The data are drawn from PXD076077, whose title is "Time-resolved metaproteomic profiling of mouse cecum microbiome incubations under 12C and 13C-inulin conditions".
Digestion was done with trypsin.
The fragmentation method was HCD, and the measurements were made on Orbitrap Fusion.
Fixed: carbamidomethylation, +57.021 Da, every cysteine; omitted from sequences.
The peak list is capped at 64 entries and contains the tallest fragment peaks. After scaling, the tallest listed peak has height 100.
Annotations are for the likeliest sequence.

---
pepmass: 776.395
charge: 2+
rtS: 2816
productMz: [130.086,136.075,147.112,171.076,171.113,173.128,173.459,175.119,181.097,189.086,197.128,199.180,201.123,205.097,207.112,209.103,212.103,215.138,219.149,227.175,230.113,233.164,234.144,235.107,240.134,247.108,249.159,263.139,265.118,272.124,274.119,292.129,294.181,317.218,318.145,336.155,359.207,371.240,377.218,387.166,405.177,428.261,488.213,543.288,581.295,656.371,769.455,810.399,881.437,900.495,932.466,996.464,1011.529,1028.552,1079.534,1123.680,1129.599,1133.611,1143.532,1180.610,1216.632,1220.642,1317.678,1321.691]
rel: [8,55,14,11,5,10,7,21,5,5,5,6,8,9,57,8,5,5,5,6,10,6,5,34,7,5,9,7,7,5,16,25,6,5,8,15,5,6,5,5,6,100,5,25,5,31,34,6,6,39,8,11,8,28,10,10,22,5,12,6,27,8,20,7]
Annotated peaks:
- 175.119: y1
- 371.240: y3
- 428.261: y4
- 543.288: y5
- 656.371: y6
- 769.455: y7
- 900.495: y8
- 1028.552: y9
- 1129.599: y10
- 1216.632: y11
- 1317.678: y12
- 235.107: b2
- 336.155: b3
- 1011.529: y9-17
- 318.145: b3-18
- 405.177: b4-18
- 207.112: a2
- 171.076: int. TS-18
- 189.086: int. TS
- 197.128: int. PV
- 199.180: int. LL-28
- 212.103: int. TQ-18
- 227.175: int. LL
- 230.113: int. TQ
- 247.108: int. YT-18
- 265.118: int. YT
- 136.075: imm(Y)
Peptide: AYTSTQMLLDGPVR
Estimated confidence: near certain, 99%
PTMs: none; Chemical formula: C67H110N18O22S; Intensity explained: 67%; Backbone bonds with an ion: 11 of 13; Stretches of unproven order: A1-Y2, P12-V13